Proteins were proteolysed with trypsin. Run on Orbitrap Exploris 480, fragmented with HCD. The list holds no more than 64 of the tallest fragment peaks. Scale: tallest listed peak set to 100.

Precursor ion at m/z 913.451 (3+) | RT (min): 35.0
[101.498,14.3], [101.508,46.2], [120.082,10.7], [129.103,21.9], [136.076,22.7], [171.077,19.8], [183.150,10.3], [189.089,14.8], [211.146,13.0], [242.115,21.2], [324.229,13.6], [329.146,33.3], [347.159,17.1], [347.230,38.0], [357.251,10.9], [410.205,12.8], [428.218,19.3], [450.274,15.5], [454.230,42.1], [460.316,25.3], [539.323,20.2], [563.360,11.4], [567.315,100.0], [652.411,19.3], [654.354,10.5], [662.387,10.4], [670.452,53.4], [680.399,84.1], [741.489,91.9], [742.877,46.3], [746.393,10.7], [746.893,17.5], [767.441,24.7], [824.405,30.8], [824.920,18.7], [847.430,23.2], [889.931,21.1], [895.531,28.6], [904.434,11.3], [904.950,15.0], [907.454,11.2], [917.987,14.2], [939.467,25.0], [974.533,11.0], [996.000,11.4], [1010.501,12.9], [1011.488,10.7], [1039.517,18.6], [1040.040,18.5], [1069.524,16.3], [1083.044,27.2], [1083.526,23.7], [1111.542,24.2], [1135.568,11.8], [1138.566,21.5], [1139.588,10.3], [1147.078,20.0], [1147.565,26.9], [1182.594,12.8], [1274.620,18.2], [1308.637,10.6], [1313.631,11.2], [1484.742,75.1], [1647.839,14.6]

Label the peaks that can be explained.
y7	847.430
y8	1010.501
y9	1111.542
y10	1274.620
y12	1484.742
y12^2	742.877
y13	1647.839
y13^2	824.405
y14^2	889.931
y15^2	939.467
y16^2	996.000
y17^2	1039.517
y18^2	1083.044
y19^2	1147.078
b2	189.089
b4	347.159
y1-H2O	129.103
y19-NH3^2	1138.566
b2-H2O	171.077
b3-H2O	242.115
b4-H2O	329.146
b5-H2O	428.218
prec-H2O^3	907.454
imm(Y)	136.076

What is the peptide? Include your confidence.
1. STASVQSSLVMYPIYTYGTEEQRK: 99%